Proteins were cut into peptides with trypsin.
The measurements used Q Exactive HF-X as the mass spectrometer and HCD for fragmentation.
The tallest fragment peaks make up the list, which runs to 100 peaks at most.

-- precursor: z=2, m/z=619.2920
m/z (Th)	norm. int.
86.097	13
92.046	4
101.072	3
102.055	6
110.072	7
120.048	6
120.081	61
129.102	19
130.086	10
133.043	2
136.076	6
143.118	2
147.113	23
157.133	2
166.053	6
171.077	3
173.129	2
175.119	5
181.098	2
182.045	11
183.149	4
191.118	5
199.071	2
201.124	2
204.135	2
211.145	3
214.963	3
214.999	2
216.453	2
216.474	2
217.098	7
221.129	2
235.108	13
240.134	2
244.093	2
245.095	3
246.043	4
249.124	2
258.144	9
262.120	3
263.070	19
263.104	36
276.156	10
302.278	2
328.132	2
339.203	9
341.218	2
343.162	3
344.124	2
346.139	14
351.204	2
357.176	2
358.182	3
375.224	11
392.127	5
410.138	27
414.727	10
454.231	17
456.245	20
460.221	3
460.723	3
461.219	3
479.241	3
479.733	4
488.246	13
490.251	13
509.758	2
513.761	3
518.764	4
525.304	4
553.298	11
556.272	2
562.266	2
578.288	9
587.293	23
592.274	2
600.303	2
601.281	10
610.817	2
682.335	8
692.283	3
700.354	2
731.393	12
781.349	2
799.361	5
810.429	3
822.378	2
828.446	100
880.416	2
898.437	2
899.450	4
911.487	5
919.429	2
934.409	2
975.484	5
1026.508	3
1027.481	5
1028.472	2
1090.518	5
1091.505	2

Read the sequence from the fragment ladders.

The precursor has m/z 619.2920 and charge 2+, which gives a neutral mass of 1236.569 Da.

Start at 19.018 (water plus a proton) and follow the y series from the C-terminus:
y1 147.113: +128.095 = K
y2 276.156: +129.043 = E
y3 375.224: +99.068 = V
y4 490.251: +115.027 = D
y6 731.393: +241.142 = tentatively L/I + Q, order unknown
y7 828.446: +97.053 = P
y8 975.484: +147.038 = M(+15.99)
y9 1090.518: +115.034 = D
Remainder from the last y ion to MH+: 147.06 = F

b series, read from the N-terminus, starting from a proton (1.007):
b2 263.104: +262.097 = tentatively D + F, or M + M, order unknown
b3 410.138: +147.034 = M(+15.99)

These singly charged ions give only part of the sequence: FDM[Oxidation]P[241.142]DVEK.

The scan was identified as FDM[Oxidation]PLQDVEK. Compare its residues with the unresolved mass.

241.142 = LQ (calculated 241.143)
Calculated mass 1236.570 Da; observed 1236.569 Da.

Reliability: 0.99
Peaks accounted for: 86.097 L/I immonium, 101.072 Q immonium, 102.055 E immonium, 120.081 F immonium, 129.102 y1-H2O, 130.086 y1-NH3, 147.113 y1, 183.149 int. PL-CO, 211.145 int. PL, 235.108 a2, 244.093 int. QD, 245.095 b2-H2O, 258.144 y2-H2O, 263.070 int. DM[Oxidation], 263.104 b2, 276.156 y2, 339.203 int. PLQ, 343.162 int. QDV, 346.139 b3-CH4SO, 357.176 int. LQD, 358.182 int. M[Oxidation]PL, 375.224 y3, 392.127 b3-H2O, 410.138 b3, 414.727 y7++, 454.231 int. PLQD, 456.245 y8-CH4SO++, 479.241 y8-H2O++, 479.733 y8-NH3++, 488.246 y8++, 490.251 y4, 553.298 int. PLQDV, 587.293 parent-CH4SO++, 600.303 y5-H2O, 601.281 y5-NH3, 731.393 y6, 799.361 b7-CH4SO, 810.429 y7-H2O, 828.446 y7, 898.437 b8-CH4SO, 911.487 y8-CH4SO, 975.484 y8, 1026.508 y9-CH4SO, 1090.518 y9